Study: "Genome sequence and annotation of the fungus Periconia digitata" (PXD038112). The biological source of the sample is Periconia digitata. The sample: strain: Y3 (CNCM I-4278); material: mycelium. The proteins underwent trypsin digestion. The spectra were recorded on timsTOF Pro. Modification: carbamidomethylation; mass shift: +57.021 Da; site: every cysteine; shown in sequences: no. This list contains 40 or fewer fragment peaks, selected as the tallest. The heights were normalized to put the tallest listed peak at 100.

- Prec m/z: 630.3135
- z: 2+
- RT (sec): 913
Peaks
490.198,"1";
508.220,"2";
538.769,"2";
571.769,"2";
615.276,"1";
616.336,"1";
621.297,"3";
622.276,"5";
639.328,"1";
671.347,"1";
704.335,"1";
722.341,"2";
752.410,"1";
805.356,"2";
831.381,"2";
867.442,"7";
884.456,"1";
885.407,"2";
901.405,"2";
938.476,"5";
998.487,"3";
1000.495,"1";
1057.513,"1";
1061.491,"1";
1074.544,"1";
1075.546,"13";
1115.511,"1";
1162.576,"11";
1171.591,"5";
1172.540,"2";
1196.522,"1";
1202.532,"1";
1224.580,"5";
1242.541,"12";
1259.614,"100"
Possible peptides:
  PSHADLTYLDK, probability 99%
Mods: none
Molecular formula: C56H86N14O19
Intensity explained: 75%
Source protein: Chorismate synthase (PDIGIT_LOCUS11487, A0A9W4XNF6)
Location: 138-148
Stretches of unproven order: D10-K11
Identified fragments: 639.33 = y5, 752.41 = y6, 867.44 = y7, 938.48 = y8, 1075.55 = y9, 1162.58 = y10, 508.22 = b5, 621.30 = b6, 722.34 = b7, 885.41 = b8, 998.49 = b9, 1057.51 = y9-H2O, 490.20 = b5-H2O, 704.34 = b7-H2O, 1259.61 = precursor